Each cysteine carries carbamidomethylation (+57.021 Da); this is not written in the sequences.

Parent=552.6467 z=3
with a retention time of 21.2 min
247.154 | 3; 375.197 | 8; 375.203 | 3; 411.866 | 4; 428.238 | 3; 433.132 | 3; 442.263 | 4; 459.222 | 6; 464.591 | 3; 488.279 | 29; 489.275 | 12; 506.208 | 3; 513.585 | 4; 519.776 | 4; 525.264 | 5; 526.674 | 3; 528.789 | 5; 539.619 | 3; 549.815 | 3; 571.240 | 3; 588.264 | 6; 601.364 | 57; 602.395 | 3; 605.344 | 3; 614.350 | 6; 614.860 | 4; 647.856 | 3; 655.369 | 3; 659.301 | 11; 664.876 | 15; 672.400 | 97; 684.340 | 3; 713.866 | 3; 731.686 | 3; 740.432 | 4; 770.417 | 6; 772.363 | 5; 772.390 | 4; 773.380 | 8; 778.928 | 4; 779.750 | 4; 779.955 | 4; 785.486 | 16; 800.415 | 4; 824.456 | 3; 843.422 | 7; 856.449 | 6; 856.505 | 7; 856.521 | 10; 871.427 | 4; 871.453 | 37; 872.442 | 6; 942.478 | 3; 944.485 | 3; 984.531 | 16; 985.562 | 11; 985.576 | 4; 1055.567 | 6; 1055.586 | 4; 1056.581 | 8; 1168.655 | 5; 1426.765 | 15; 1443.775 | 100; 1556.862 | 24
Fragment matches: y3 at 375.197 | int KEAI at 442.263 | y4 at 488.279 | b10-NH3++ at 519.776 | b5-H2O at 525.264 | y5 at 601.364 | y11-H2O++ at 605.344 | y11++ at 614.350 | y6-NH3 at 655.369 | y12++ at 664.876 | y6 at 672.400 | y14-NH3++ at 770.417 | y14++ at 778.928 | y7 at 785.486 | b7 at 800.415 | y8 at 856.521 | b8 at 871.453 | b9 at 984.531 | y9 at 985.562 | b10 at 1055.567 | b11 at 1168.655 | y13 at 1443.775 | y14 at 1556.862
Possible sequences:
* VIDTNKEAIAILEAR (prob. 99%)
Monoisotopic mass: 1654.9254 Da
Cleavages seen: 11 of 14
Measured neutral mass: 1654.918 Da
Termini: one end was not made by the enzyme
Residues whose order the peaks leave open: N5-K6, E13-R15

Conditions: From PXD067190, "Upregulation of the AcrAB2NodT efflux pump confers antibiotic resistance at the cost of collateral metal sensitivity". The sample under study is from Caulobacter vibrioides. Sample conditions: material: whole cells (total protein fraction). The proteins underwent trypsin digestion. The measurements were made on timsTOF Pro.